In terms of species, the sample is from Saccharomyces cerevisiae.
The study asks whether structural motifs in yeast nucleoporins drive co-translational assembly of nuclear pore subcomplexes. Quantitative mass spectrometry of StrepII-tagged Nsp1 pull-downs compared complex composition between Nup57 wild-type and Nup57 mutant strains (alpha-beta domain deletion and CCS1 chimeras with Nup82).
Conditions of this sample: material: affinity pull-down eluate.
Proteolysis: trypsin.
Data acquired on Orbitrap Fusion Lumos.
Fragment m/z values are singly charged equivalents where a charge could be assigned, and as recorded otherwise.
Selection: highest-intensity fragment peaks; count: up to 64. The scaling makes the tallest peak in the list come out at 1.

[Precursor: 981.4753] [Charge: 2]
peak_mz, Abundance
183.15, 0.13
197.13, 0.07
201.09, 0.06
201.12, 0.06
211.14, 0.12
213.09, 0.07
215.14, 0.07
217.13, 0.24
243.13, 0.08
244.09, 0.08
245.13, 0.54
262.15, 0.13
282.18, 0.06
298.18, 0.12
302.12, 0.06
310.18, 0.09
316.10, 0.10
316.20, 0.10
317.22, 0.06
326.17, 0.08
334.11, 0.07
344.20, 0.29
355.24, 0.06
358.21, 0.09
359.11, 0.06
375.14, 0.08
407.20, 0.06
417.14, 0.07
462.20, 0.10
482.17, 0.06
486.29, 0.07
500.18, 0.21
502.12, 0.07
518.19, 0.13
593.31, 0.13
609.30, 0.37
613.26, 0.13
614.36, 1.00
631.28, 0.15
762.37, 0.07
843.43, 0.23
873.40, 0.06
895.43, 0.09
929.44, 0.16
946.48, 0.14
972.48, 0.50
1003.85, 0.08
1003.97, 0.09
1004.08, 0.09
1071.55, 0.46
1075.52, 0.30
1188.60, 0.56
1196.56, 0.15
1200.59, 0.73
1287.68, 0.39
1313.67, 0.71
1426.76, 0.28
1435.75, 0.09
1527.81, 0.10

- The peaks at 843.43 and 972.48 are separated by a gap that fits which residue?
  The observed gap, 129.05, agrees with the residue mass of glutamate (E), 129.04.

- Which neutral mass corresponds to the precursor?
  M = (m/z − 1.00728) × 2 = 1960.936 Da.

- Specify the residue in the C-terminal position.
  R, that is, arginine.

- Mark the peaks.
  197.13: TL-H2O internal, 213.09: DP internal, 215.14: TL internal, 243.13: LE internal, 244.09: EN internal, 316.10: b3-H2O+, 334.11: b3+, 417.14: b4-H2O+, 518.19: b5-H2O+, 614.36: y5+, 631.28: b6-H2O+, 762.37: b7+, 843.43: y7+, 873.40: b8-H2O+, 972.48: y8+, 1071.55: y9+, 1200.59: y10+, 1313.67: y11+, 1426.76: y12+, 1527.81: y13+

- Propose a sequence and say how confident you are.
  DSMTTLLEVENDPTQLR - 99%

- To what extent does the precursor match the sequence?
  The theoretical m/z is 981.4779, which gives an error of -2.6 ppm.